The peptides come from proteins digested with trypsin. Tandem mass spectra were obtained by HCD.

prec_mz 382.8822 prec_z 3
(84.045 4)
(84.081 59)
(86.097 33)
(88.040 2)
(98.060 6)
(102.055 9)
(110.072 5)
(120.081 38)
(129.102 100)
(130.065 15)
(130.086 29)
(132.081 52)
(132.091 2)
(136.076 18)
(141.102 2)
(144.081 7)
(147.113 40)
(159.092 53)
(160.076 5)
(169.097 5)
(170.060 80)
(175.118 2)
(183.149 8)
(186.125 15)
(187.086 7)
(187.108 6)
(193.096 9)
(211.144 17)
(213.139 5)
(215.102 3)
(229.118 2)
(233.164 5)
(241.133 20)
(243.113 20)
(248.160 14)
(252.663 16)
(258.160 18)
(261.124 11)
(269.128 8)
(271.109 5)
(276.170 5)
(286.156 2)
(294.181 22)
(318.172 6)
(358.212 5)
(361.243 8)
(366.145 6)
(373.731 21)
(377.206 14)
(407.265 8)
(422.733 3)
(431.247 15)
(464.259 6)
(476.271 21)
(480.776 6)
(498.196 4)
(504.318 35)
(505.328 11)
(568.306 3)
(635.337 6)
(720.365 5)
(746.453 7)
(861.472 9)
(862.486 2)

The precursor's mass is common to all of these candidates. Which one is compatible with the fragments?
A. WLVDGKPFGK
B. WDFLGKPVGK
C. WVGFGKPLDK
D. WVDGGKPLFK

Candidate D, WVDGGKPLFK. b and y ion matches: 2 for A, 2 for B, 5 for C and 10 for D.

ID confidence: 99%
Peak labels:
84.081 Imm-K-17
86.097 Imm-L/I
88.040 Imm-D
120.081 Imm-F
129.102 y1-18
130.086 y1-17
147.113 y1
159.092 Imm-W
252.663 y4^2
258.160 a2
276.170 y2-18
286.156 b2
294.181 y2
358.212 internal PLF
373.731 y7^2
377.206 p-17^3
407.265 y3
422.733 y8-17^2
431.247 y8^2
480.776 y9^2
504.318 y4
746.453 y7